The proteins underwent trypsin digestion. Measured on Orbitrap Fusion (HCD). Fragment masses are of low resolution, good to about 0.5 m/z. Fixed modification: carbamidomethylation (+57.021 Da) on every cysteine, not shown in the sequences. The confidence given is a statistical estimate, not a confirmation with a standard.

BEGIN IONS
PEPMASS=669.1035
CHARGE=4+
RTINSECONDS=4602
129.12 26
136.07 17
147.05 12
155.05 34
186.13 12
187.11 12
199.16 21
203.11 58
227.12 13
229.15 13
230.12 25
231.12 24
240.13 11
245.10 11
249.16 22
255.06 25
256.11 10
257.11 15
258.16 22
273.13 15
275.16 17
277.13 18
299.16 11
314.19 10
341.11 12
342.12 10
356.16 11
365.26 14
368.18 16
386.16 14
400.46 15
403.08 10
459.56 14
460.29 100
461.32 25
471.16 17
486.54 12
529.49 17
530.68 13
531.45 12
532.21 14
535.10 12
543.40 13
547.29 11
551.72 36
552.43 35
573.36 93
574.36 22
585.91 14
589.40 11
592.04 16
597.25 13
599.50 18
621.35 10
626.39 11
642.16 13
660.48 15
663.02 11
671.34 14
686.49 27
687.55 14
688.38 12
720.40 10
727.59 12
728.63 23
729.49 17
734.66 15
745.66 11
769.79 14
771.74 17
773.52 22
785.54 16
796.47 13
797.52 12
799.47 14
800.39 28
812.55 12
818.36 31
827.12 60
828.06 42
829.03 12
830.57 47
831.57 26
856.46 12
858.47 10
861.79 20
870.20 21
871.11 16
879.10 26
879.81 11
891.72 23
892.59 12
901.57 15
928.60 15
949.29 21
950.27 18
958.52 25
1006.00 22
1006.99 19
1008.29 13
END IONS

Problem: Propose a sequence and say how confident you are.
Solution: VMTQSLSAVAEKVDQQGAGSLIGQQK, almost certain

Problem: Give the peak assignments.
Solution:
- 147.05: y1+
- 203.11: a2+
- 258.16: y2-NH3+
- 275.16: y2+
- 314.19: b3-H2O+
- 460.29: y4+ or b4+
- 547.29: b5+
- 573.36: y5+
- 574.36: y5+ isotope
- 686.49: y6+
- 687.55: y6+ isotope
- 773.52: y7+
- 800.39: b8-H2O+
- 818.36: b8+
- 830.57: y8+
- 831.57: y8+ isotope
- 858.47: b16++
- 879.10: y17++
- 901.57: y9+
- 928.60: y18++
- 958.52: y10+